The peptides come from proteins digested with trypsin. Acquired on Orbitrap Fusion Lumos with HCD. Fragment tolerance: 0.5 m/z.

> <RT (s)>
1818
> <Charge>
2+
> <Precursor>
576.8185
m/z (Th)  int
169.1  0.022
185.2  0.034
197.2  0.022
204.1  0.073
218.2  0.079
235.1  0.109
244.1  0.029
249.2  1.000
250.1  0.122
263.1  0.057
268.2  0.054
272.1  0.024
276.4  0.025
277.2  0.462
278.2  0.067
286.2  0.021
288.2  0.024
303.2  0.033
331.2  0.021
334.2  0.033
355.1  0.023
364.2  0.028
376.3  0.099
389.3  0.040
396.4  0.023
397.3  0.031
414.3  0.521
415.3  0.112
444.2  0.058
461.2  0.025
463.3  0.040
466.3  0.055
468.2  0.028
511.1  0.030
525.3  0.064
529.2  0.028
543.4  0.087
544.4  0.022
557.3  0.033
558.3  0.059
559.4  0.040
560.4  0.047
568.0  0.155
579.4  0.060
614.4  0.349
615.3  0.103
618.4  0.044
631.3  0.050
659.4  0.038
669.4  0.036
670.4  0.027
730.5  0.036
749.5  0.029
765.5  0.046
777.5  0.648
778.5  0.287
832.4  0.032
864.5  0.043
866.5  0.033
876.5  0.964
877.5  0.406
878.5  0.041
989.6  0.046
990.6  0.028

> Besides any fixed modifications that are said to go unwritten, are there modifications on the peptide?
None.

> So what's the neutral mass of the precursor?
1151.622 Da, i.e. (m/z − 1.00728) × 2.

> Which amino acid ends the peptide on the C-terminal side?
It is lysine (K).

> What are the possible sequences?
YIVYAEPVAK (99%)

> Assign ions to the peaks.
ion	m/z
y2	218.2
a2	249.2
b2	277.2
b3	376.3
y7^2	389.3
y4-H2O	396.4
y4-NH3	397.3
y4	414.3
y4 iso1	415.3
y5-H2O	525.3
y5	543.4
y5 iso1	544.4
precursor-H2O^2	568.0
y6	614.4
y6 iso1	615.3
y7	777.5
y7 iso1	778.5
y8	876.5
y8 iso1	877.5
y9	989.6
y9 iso1	990.6